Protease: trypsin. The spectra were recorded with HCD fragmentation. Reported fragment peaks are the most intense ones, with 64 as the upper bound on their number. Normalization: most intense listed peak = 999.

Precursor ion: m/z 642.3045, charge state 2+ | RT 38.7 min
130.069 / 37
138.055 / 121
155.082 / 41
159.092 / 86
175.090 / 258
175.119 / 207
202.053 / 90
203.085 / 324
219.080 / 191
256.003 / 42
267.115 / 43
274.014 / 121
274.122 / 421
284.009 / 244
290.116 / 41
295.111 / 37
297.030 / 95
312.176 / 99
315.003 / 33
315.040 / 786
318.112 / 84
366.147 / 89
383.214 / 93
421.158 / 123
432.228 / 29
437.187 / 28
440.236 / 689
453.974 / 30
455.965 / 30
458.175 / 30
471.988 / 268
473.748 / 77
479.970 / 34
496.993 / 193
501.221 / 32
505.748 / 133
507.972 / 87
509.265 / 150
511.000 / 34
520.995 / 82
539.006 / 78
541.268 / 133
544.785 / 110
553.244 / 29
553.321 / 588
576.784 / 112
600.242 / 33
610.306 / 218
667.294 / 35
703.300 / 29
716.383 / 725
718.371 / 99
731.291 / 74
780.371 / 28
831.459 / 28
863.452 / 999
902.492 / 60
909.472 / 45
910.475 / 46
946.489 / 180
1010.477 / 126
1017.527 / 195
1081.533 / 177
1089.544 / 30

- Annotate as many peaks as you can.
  {"y_1": 175.119, "y_2": 312.176, "y_3": 383.214, "y_4": 440.236, "y_5": 553.321, "y_6": 716.383, "y_7": 863.452, "y_7 2+": 432.228, "y_8 2+": 505.748, "y_9": 1081.533, "y_9 2+": 541.268, "y_10 2+": 576.784, "b_2": 203.085, "b_3": 274.122, "b_4": 421.158, "b_6": 731.291, "y_8-CH4SO": 946.489, "y_8-CH4SO 2+": 473.748, "y_9-CH4SO": 1017.527, "y_9-CH4SO 2+": 509.265, "y_10-CH4SO 2+": 544.785, "b_6-CH4SO": 667.294, "b_7-CH4SO": 780.371, "a_2": 175.090, "precursor-CH4SO 2+": 610.306, "internal AM(ox)": 219.080, "internal M(ox)F-CO": 267.115, "internal AAM(ox)": 290.116, "internal M(ox)F": 295.111, "internal AM(ox)F": 366.147, "internal AAM(ox)F": 437.187, "internal M(ox)FY": 458.175}

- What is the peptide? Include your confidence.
  MAAM(ox)FYIGAHR (confidence 0.99)

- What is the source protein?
  Mitogen-activated protein kinase kinase kinase 19 (MAP3K19, Q56UN5), residues 1273 to 1283.